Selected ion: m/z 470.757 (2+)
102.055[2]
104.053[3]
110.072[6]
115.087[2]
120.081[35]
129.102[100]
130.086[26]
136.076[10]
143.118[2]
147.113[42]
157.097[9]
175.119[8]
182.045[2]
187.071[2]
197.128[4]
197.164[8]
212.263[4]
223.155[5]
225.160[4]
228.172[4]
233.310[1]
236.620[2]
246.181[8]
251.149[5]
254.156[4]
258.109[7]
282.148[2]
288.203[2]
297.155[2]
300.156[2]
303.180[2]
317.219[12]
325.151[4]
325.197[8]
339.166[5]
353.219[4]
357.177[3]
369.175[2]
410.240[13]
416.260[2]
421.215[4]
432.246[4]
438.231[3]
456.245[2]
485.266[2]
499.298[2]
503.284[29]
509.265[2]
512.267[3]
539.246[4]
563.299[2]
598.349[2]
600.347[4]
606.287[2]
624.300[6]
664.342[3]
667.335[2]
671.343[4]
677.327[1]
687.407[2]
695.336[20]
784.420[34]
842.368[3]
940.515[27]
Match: GVD[Dehydrated]ALADAVK - 90%
Mods: dehydration on D3; Formula: C41H69N11O14; Calculated mass: 939.5025 Da; Intensity explained: 68%; From protein: Chaperonin GroEL (groEL, P28598); Protein positions: 18-27; Species: Bacillus subtilis; Neutral mass: 939.499 Da; Residues the ladder does not order: G1-V2
Peak labels: 147.113 y1+ | 246.181 y2+ | 317.219 y3+ | 432.246 y4+ | 503.284 y5+ | 687.407 y7+ | 784.420 y8+ | 157.097 b2+ | 325.151 b4+ | 438.231 b5+ | 624.300 b7+ | 695.336 b8+ | 130.086 y1-NH3+ | 228.172 y2-H2O+ | 606.287 b7-H2O+ | 677.327 b8-H2O+ | 129.102 a2+ | 297.155 a4+ | 410.240 a5+ | 940.515 precursor+ | 187.071 int(AD) | 258.109 int(ADA) | 300.156 int(LAD) | 357.177 int(ADAV)

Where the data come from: Organism of origin: Bacillus subtilis subsp. subtilis str. 168. Conditions of this sample: strain: 168. Proteolysis: trypsin. Mass spectrometer used: Q Exactive.